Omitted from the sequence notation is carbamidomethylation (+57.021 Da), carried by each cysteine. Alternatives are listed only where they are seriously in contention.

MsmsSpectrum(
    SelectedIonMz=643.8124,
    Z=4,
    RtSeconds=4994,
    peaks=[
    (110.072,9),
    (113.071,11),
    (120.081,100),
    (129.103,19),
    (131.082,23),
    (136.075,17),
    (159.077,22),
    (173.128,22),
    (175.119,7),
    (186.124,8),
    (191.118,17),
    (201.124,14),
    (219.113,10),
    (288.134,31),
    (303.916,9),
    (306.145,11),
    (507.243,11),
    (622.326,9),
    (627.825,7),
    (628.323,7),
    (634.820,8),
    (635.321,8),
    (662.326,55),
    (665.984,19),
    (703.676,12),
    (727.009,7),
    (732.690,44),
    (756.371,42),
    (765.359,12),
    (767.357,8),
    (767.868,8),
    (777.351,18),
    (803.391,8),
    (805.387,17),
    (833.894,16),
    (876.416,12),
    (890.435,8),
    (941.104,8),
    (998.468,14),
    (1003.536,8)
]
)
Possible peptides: {"GTFASLSELHCDKLHVDPENFR": "confident"}
Mods: only the fixed ones
Monoisotopic mass: 2571.2176 Da
Precursor mass error: +1.1 ppm
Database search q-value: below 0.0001
Stretches of unproven order: G1-T2, S7-E8, C11-D12, K13-L14, P18-F21
Peak assignments: 110.072 -> Imm-H | 120.081 -> Imm-F | 131.082 -> a2 | 159.077 -> b2 | 173.128 -> int(SL-CO) | 175.119 -> y1 | 191.118 -> int(FA-CO) | 201.124 -> int(SL) | 219.113 -> int(FA) | 288.134 -> b3-H2O | 306.145 -> b3 | 507.243 -> y8²⁺ | 627.825 -> y10²⁺ | 628.323 -> y10²⁺ 13C | 662.326 -> y5 | 665.984 -> y16³⁺ | 703.676 -> y17³⁺ | 732.690 -> y18³⁺ | 756.371 -> y19³⁺ | 765.359 -> y12²⁺ | 777.351 -> y6 | 805.387 -> y20³⁺ | 833.894 -> y13²⁺ | 876.416 -> y7 | 890.435 -> y14²⁺ | 998.468 -> y16²⁺

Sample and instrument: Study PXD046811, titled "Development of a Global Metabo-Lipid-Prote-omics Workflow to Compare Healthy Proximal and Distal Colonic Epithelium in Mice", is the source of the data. Species sampled: Mus musculus. Sample conditions: genotype: wild type; health: healthy. Digested with trypsin. Run on Q Exactive HF-X, fragmented with HCD.